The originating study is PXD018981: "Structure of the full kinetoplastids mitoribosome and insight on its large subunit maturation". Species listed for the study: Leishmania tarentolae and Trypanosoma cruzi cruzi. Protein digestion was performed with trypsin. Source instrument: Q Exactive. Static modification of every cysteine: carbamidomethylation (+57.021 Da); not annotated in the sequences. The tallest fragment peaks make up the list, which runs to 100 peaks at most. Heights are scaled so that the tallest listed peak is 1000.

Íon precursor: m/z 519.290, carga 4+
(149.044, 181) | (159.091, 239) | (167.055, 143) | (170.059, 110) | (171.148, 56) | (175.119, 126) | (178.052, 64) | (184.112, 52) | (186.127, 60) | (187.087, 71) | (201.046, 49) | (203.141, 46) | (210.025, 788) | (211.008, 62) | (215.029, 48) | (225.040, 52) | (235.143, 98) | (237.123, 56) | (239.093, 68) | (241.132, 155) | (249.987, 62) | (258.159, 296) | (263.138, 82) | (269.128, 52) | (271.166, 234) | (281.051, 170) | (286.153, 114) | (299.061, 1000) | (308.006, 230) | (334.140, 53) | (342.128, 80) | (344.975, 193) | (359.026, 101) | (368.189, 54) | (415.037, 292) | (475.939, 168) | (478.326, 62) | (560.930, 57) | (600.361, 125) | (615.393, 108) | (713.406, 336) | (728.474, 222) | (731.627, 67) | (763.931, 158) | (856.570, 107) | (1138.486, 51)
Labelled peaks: 159.091 -> imm(W) | 175.119 -> y1+ | 258.159 -> a2+ | 286.153 -> b2+ | 342.128 -> internal PED | 475.939 -> y12+++ | 478.326 -> y8++ | 600.361 -> y10++ | 615.393 -> y5+ | 713.406 -> y12++ | 728.474 -> y6+ | 763.931 -> y13++ | 856.570 -> y7+
Potential peptides: {"WVVYTPEDEVKLAQLKR": "confident"}
Formula: C96H152N24O27; Calculated monoisotopic mass: 2073.1259 Da; Explained intensity: 31%; Backbone bonds with an ion: 9 of 16; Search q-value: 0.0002; Precursor neutral mass: 2073.131 Da